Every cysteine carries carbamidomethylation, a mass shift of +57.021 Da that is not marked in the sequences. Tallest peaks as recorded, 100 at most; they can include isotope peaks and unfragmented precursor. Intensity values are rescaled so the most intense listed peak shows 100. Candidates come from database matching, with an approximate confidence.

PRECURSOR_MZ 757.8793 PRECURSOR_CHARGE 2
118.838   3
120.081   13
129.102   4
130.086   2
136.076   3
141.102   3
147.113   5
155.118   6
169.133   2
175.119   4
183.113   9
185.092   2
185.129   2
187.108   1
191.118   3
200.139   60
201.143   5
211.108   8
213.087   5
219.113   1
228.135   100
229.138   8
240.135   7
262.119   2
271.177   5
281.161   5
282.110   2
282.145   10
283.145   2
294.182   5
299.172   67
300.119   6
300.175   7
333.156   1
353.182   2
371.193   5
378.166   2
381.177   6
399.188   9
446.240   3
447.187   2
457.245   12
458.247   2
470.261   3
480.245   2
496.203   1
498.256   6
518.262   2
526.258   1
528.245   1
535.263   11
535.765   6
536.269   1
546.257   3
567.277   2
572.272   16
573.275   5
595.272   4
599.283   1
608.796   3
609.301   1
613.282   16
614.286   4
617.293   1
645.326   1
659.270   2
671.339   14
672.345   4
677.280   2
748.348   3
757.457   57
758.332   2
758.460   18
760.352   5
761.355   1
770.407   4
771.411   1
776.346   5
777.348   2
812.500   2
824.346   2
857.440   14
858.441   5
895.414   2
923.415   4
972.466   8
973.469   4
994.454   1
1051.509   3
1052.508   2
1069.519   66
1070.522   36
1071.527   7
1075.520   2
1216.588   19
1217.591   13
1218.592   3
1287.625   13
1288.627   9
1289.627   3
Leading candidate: NLAFPDSVVDYFK (99%)
Modifications: none; Share of listed intensity explained: 78%; Bonds covered: 11 of 12; From protein: Pyruvate carboxylase (GQ588_04750, A0A857DFD8); Protein positions: 901-913; Organism: Dehalobacter restrictus; Residues the ladder does not order: N1-L2
Peak assignments: y(1) (147.113); y(2) (294.182); y(3) (457.245); y(4) (572.272); y(5) (671.339); y(6) (770.407); y(7) (857.440); y(8) (972.466); y(9) (1069.519); y(9) 2+ (535.263); y(10) (1216.588); y(10) 2+ (608.796); y(11) (1287.625); b(2) (228.135); b(3) (299.172); b(4) (446.240); y(1)-H2O (129.102); y(1)-NH3 (130.086); y(9)-H2O (1051.509); b(2)-NH3 (211.108); b(3)-H2O (281.161); b(3)-NH3 (282.145); a(2) (200.139); a(3) (271.177); int. PD-CO (185.092); int. LA (185.129); int. SV (187.108); int. AF-CO (191.118); int. PD (213.087); int. AF (219.113); int. PDS-H2O (282.110); int. PDS (300.119); int. VDY (378.166); int. PDSV (399.188); int. FPDS (447.187); int. PDSVV (498.256); int. PDSVVD (613.282); Imm-F (120.081); Imm-Y (136.076); a(2) iso1 (201.143); b(2) iso1 (229.138); b(3) iso1 (300.175); y(3) iso1 (458.247); y(9) 2+ iso1 (535.765); y(9) 2+ iso2 (536.269); y(4) iso1 (573.275); y(10) 2+ iso1 (609.301); int. PDSVVD iso1 (614.286); y(5) iso1 (672.345); y(6) iso1 (771.411); y(7) iso1 (858.441); y(8) iso1 (973.469); y(9)-H2O iso1 (1052.508); y(9) iso1 (1070.522); y(9) iso2 (1071.527); y(10) iso1 (1217.591); y(10) iso2 (1218.592); y(11) iso1 (1288.627); y(11) iso2 (1289.627)

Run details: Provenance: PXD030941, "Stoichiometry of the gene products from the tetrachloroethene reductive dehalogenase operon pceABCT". The sample was prepared from Dehalobacter restrictus. Digestion enzyme: trypsin. Data were collected with HCD fragmentation on Orbitrap Exploris 480.